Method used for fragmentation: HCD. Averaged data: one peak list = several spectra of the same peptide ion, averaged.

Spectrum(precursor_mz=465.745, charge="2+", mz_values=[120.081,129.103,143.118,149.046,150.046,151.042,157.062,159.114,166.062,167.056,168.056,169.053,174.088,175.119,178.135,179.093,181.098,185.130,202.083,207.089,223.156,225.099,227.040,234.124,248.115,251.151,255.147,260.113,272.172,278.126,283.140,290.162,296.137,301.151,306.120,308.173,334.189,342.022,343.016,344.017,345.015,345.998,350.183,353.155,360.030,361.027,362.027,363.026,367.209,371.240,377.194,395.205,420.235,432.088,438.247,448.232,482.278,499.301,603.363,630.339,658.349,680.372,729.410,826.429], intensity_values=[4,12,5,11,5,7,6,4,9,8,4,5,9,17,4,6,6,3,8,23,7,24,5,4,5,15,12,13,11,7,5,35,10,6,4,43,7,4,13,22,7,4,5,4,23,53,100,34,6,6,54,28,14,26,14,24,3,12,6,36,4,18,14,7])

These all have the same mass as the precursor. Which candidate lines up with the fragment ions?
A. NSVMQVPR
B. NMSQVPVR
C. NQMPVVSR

Answer: A

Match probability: 99%
Matched peaks: 175.119 y1; 272.172 y2; 371.240 y3; 499.301 y4; 630.339 y5; 729.410 y6; 202.083 b2; 301.151 b3; 255.147 y2-17; 482.278 y4-17; 283.140 b3-18; 174.088 a2